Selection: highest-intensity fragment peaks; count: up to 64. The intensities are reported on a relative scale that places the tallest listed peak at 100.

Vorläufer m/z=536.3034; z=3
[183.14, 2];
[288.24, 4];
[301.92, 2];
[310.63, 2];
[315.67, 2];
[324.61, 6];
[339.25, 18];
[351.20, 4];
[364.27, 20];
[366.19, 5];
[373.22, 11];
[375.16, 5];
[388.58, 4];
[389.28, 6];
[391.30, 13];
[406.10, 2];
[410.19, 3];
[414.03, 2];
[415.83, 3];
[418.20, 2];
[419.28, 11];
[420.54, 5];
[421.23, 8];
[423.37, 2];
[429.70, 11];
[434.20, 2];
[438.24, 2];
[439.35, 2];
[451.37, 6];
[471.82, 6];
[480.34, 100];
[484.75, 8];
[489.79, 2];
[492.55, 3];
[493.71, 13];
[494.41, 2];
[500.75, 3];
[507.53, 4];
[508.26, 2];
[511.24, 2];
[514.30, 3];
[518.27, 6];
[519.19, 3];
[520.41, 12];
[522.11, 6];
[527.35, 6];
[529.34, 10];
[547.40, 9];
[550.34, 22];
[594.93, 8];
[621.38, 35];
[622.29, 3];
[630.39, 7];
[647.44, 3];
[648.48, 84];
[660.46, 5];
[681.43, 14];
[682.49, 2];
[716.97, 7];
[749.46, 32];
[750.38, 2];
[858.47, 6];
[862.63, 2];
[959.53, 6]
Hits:
1. [+304.2071]-ELTPLQAMMLR | 0.99
Modifications: a TMTpro tag on the N-terminus
Monoisotopic mass: 1605.8907 Da
Precursor error: -1.5 ppm
Organism: Homo sapiens
Assigned peaks: [(480.34, "y8²⁺"), (648.48, "b3"), (621.38, "y5"), (749.46, "y6"), (550.34, "y4"), (493.71, "b6²⁺"), (520.41, "b7-H2O²⁺"), (429.70, "b5²⁺"), (419.28, "y3"), (373.22, "b4²⁺"), (529.34, "b2-H2O or b7²⁺"), (547.40, "b2"), (594.93, "b8²⁺"), (716.97, "b10²⁺"), (630.39, "b3-H2O"), (959.53, "y8"), (375.16, "y6²⁺"), (660.46, "b9²⁺"), (288.24, "y2"), (622.29, "y5 isotope"), (750.38, "y6 isotope")]

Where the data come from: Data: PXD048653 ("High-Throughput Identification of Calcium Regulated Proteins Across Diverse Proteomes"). The sample derives from Homo sapiens. The sample was digested using trypsin. Spectra from Orbitrap Eclipse, fragmentation method CID. MS2 resolution: low (0.5 m/z tolerance).